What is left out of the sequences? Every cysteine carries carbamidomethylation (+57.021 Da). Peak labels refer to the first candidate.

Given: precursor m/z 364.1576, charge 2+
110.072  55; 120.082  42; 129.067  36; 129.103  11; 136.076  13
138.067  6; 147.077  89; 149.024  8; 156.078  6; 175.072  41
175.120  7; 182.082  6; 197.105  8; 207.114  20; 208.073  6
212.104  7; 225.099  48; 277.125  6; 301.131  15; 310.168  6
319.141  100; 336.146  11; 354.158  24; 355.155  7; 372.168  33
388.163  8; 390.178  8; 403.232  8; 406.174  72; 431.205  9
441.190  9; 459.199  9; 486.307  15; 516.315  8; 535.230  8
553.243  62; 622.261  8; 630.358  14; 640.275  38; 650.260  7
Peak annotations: 182.082 [y1], 319.141 [y2], 406.174 [y3], 553.243 [y4], 277.125 [y4^2+], 640.275 [y5], 175.072 [b2], 301.131 [y2-H2O], 388.163 [y3-H2O], 535.230 [y4-H2O], 622.261 [y5-H2O], 147.077 [a2], 355.155 [p-H2O^2+], 197.105 [internal SH-CO], 225.099 [internal SH], 354.158 [internal FSH-H2O], 372.168 [internal FSH], 459.199 [internal SFSH], 110.072 [H immonium], 120.082 [F immonium], 136.076 [Y immonium]
Proposed peptide: SSFSHY
ID confidence: 0.98
Molecular formula: C33H42N8O11 | Theoretical neutral mass: 726.2973 Da | Share of listed intensity explained: 77% | Backbone bonds with an ion: 5 of 5 | Protein's organism: Homo sapiens | Measured neutral mass: 726.301 Da

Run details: The sample was prepared from Homo sapiens. Precursor fragmentation: HCD.